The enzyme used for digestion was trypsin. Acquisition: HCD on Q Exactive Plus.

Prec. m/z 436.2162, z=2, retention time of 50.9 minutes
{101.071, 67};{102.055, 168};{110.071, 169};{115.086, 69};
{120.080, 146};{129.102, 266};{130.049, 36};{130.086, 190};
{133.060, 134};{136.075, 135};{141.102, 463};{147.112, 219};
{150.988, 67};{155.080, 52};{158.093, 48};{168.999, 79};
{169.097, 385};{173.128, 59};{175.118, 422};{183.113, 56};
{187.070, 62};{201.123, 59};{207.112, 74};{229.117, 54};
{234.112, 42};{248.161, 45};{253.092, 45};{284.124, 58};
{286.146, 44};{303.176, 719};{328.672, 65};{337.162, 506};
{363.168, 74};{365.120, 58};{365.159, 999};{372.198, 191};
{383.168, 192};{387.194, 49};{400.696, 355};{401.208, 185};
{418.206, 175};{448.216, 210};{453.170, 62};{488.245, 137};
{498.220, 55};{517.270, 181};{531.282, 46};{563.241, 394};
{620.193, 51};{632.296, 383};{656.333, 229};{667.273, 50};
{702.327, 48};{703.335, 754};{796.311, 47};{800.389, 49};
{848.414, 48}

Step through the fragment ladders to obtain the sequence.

The precursor's neutral mass is 870.418 Da, given m/z 436.2162 and charge 2+.

Here is the y series, read from the C-terminus and starting from water plus a proton (19.018):
y1 175.118: +156.100 = R
y2 303.176: +128.058 = Q
y3 418.206: +115.030 = D
y4 517.270: +99.064 = V
y5 632.296: +115.026 = D
y6 703.335: +71.039 = A
y7 800.389: +97.054 = P
Step from the last y ion to MH+: 71.04 = A

The peptide matched here is APADVDQR; its mass is calculated as 870.420 Da.

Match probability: 0.99
Assigned peaks: 101.071 -> imm(Q); 141.102 -> a2; 158.093 -> y1-NH3; 169.097 -> b2; 175.118 -> y1; 284.124 -> int(PAD); 286.146 -> y2-NH3; 303.176 -> y2; 400.696 -> y7^2+; 418.206 -> y3; 498.220 -> int(PADVD); 517.270 -> y4; 632.296 -> y5; 703.335 -> y6; 800.389 -> y7